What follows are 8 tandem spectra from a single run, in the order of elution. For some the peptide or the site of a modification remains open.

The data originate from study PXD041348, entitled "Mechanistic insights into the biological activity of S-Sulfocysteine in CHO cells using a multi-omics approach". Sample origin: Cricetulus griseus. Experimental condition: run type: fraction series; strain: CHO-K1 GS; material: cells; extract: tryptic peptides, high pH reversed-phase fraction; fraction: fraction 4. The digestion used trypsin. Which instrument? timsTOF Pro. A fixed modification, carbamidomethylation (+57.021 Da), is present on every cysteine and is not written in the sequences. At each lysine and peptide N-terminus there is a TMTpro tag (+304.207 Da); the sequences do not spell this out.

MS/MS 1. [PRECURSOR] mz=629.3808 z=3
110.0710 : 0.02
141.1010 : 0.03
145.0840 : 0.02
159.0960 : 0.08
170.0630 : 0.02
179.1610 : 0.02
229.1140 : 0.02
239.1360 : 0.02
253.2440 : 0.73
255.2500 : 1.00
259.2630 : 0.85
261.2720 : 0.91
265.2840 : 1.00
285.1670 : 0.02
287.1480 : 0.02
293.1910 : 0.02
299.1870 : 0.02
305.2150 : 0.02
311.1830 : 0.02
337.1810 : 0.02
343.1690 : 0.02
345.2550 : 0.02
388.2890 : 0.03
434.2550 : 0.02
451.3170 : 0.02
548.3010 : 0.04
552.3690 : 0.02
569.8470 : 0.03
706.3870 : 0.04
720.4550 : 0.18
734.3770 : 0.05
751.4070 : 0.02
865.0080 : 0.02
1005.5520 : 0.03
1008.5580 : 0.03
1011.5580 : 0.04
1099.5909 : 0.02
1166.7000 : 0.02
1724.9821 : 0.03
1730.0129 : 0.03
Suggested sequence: ENWKPATK
Confidence: 0.90
Modifications: only the fixed ones
Share of listed intensity explained: 8%
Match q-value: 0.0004
Matched peaks: 720.4550 [y4], 734.3770 [b3], 706.3870 [a3], 548.3010 [b2], 1166.7000 [b4], 305.2150 [intact tag], 552.3690 [y2], 434.2550 [b1], 451.3170 [y1]

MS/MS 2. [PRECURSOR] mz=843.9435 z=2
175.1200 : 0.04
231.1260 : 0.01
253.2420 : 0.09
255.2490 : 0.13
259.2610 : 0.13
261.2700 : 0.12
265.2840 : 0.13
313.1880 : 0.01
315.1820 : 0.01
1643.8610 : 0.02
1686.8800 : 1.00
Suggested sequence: VSATMSGVTTCLR
Confidence: 0.60
Could also be: other (prob. 0.40)
Matched peaks: 1686.8800 [precursor], 175.1200 [y1]

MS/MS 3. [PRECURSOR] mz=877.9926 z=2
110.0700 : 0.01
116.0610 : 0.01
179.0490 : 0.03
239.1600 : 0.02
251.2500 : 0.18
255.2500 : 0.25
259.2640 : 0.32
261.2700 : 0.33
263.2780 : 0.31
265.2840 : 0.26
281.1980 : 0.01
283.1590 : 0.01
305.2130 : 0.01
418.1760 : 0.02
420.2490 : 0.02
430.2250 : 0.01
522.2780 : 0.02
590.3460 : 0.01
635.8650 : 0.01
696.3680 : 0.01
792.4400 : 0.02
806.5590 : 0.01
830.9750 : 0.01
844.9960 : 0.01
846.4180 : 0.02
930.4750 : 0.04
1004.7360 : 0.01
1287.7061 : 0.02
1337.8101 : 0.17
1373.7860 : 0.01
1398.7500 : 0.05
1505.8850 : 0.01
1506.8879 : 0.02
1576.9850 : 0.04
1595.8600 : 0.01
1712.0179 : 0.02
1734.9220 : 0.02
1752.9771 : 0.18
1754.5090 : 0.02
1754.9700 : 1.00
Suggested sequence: DMAGLLKPAAC
Confidence: 0.55
Could also be: other (prob. 0.45)
Matched peaks: 1337.8101 [b7], 179.0490 [y1], 420.2490 [b1], 792.4400 [b5], 1506.8879 [b9 M+1], 418.1760 [y4], 1505.8850 [b9], 305.2130 [intact tag]

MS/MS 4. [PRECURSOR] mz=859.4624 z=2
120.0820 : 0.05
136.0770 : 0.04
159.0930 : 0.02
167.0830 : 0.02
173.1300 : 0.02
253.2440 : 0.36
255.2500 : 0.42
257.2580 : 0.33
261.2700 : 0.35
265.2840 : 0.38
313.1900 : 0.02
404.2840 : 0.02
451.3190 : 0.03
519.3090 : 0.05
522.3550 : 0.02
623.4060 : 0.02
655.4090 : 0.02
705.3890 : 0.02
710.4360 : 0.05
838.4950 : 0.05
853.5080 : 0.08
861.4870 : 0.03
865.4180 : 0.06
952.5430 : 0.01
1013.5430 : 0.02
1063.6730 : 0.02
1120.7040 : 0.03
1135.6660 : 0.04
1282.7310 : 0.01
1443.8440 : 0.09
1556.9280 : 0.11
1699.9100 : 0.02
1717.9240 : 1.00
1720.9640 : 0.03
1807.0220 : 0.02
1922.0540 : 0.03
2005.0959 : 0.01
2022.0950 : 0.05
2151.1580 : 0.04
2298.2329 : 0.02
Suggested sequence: VDWCPTGFK
Confidence: 0.85
Could also be: other (prob. 0.15)
Modifications: only the fixed ones
Share of listed intensity explained: 34%
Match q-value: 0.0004
Matched peaks: 1717.9240 [precursor], 853.5080 [y5], 865.4180 [b4], 519.3090 [b2], 120.0820 [imm(F)], 451.3190 [y1], 1013.5430 [y6], 404.2840 [b1], 159.0930 [imm(W)], 655.4090 [y3], 705.3890 [b3]

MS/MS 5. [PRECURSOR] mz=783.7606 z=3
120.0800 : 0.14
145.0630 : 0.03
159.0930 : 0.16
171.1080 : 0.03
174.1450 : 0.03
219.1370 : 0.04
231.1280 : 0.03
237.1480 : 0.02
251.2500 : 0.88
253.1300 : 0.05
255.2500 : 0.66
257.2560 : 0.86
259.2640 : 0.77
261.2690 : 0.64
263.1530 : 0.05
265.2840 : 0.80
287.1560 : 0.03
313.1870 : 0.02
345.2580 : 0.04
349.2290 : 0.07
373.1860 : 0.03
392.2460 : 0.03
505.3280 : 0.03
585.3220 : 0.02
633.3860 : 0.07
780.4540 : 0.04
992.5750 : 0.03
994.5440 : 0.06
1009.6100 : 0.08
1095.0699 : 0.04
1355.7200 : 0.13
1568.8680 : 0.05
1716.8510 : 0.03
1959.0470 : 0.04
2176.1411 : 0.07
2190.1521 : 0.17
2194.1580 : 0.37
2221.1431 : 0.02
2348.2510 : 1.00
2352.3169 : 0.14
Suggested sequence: SIQFVDWCPTGFKVG
Confidence: 0.80
Could also be: other (prob. 0.20)
Matched peaks: 159.0930 [imm(W)], 120.0800 [imm(F)], 1355.7200 [y9], 1009.6100 [y7], 633.3860 [b3], 994.5440 [b6], 780.4540 [b4], 392.2460 [b1], 505.3280 [b2], 992.5750 [y7-17], 1716.8510 [y12], 585.3220 [y8^2]

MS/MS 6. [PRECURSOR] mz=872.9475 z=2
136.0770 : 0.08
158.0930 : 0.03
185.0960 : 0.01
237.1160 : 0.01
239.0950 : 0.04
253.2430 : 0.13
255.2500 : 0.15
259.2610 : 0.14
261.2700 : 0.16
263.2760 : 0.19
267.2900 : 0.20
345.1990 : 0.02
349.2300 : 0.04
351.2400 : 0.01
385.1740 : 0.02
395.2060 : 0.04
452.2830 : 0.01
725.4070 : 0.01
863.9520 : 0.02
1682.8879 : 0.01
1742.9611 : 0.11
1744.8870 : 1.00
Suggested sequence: FTTALSFYDGYR
Confidence: 0.85
Could also be: other (prob. 0.15)
Modifications: only the fixed ones
Share of listed intensity explained: 49%
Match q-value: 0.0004
Matched peaks: 1744.8870 [precursor], 136.0770 [imm(Y)], 395.2060 [y3], 158.0930 [y1-17], 863.9520 [precursor-18^2], 725.4070 [b4], 452.2830 [b1]

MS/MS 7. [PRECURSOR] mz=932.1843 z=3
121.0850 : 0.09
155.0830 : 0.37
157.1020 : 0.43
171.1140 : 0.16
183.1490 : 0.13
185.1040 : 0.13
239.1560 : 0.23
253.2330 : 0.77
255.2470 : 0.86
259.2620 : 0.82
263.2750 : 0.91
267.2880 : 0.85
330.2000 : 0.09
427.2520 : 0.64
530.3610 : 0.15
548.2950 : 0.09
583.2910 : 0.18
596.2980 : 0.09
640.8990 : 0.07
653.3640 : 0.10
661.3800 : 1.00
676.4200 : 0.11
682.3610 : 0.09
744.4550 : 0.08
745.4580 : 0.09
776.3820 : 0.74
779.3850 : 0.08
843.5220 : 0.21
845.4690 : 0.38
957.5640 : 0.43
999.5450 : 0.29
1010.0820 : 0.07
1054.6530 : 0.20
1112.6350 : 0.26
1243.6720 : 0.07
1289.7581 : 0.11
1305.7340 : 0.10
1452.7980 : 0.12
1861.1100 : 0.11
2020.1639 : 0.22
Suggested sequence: DQIPSPGLMVFPKPPSALEY
Confidence: 0.90
Modifications: only the fixed ones
Share of listed intensity explained: 29%
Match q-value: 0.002
Matched peaks: 661.3800 [b3], 776.3820 [y7], 845.4690 [b5], 999.5450 [b7], 1112.6350 [b8], 583.2910 [int. PSPGLM], 1452.7980 [y10], 653.3640 [y9^2], 1305.7340 [y9], 548.2950 [b2], 1010.0820 [b13^2], 1243.6720 [b9]

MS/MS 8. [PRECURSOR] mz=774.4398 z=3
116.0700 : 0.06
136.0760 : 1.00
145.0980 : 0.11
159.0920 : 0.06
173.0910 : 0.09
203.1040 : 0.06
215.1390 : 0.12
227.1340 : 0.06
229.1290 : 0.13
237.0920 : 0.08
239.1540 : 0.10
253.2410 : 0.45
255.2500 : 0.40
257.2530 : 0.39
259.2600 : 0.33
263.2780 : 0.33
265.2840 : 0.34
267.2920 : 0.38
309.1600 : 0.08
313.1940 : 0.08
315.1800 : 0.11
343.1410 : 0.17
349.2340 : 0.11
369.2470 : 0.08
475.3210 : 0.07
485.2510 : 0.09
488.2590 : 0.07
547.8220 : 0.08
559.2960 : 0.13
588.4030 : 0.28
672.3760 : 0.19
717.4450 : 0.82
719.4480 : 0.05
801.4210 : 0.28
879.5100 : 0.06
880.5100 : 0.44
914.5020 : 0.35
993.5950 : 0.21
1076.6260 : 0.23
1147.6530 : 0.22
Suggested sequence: AVLEYLTAEILELAGNAAR
Confidence: 0.99
Modifications: only the fixed ones
Share of listed intensity explained: 54%
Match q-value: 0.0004
Matched peaks: 136.0760 [imm(Y)], 717.4450 [b4], 880.5100 [b5], 914.5020 [y9], 801.4210 [y8], 588.4030 [b3], 1076.6260 [b7-18], 1147.6530 [b8-18], 993.5950 [b6], 672.3760 [y7], 229.1290 [y2-17], 559.2960 [y6], 215.1390 [int. LT], 145.0980 [int. TA-28], 173.0910 [int. TA], 488.2590 [y5], 475.3210 [b2]